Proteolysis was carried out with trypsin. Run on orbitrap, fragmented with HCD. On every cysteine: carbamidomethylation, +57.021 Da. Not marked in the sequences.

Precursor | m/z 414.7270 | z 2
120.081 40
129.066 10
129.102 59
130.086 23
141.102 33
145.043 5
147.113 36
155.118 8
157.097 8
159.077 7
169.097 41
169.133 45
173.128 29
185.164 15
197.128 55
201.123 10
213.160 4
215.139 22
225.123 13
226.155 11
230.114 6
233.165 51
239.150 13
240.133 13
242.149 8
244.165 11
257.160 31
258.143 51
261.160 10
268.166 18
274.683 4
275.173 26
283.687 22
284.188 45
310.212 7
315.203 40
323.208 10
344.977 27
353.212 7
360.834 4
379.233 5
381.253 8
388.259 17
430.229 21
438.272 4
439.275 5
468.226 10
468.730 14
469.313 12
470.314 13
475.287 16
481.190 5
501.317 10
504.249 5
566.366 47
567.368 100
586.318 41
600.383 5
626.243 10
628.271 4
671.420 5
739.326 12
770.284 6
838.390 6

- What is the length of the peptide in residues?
  The peptide is 8 residues long.

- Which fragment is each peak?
  129.102 = y1-H2O | 130.086 = y1-NH3 | 147.113 = y1 | 201.123 = y2-NH3 | 215.139 = a2 | 225.123 = b2-H2O | 315.203 = y3 | 430.229 = y4 | 586.318 = y6

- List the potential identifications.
  ELGVDPAK
Reliability: probable
Competing matches: none
Probably co-isolated: SAAVLAAAR, 2+, precursor 415.25. Ions: 159.077 = b2 | 230.114 = b3 | 501.317 = y5 | 600.383 = y6 | 671.420 = y7